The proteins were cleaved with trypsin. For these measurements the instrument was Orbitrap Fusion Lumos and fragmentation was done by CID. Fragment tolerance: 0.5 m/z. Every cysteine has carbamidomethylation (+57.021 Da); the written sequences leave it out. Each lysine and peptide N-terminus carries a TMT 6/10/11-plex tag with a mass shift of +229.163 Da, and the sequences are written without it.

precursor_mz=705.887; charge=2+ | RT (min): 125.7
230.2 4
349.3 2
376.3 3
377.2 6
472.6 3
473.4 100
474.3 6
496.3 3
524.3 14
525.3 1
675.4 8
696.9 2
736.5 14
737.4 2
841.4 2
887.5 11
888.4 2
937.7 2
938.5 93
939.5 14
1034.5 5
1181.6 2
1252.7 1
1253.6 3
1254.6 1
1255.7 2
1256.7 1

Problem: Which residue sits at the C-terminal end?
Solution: Residue: lysine (K).

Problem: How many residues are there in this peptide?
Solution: 8 residues in total.

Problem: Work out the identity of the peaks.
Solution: 376.3 y1; 473.4 y2; 675.4 y4; 887.5 y6; 1034.5 y7; 377.2 b1; 524.3 b2; 736.5 b4; 938.5 b6; 349.3 a1; 496.3 a2; 474.3 y2 13C; 525.3 b2 13C; 737.4 b4 13C; 888.4 y6 13C; 939.5 b6 13C

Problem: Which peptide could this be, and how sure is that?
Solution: FFPDSDPK
Confidence: confident